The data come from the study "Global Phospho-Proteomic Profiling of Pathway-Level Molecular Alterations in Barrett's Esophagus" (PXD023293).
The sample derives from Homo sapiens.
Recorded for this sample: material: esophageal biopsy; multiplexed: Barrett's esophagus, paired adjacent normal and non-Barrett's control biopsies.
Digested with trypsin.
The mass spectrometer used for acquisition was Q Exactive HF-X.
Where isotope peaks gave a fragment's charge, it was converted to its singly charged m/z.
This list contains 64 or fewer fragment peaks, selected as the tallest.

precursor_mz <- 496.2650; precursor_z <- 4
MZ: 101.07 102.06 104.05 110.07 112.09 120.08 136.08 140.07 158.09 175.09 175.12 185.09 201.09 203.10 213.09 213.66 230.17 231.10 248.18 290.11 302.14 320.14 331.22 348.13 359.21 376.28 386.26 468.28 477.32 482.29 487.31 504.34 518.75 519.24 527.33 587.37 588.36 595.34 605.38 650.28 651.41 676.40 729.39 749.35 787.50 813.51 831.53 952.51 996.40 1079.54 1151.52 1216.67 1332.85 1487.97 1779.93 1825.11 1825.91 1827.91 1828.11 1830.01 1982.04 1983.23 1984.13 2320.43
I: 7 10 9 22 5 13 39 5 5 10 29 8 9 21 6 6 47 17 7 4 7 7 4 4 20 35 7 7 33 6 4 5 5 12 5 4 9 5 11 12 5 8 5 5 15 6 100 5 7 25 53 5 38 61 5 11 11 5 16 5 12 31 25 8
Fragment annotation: y(1) +R (175.12), y(5) (831.53), b(1) +(tmt)-E (359.21), b(2) +C(cam) (519.24), b(3) +M (650.28), b(4) +V (749.35), b(6)++ +MR (518.75), b(7) +D (1151.52), y(1)-NH3 (158.09), y(5)-H2O (813.51), y(8)-NH3 (1216.67), a(1) (331.22), precursor (1982.04), E immonium (102.06), M immonium (104.05), R-NH3 immonium (112.09), whole tag (230.17)
Candidate: (tmt)-EC(cam)MVMRDPTTK(tmt)R
Chance of being right: 99%
Molecular formula: C76[13C]8H146N22[15N]2O24S3
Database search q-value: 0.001
Order not shown by the fragments: M5-R6, P8-K11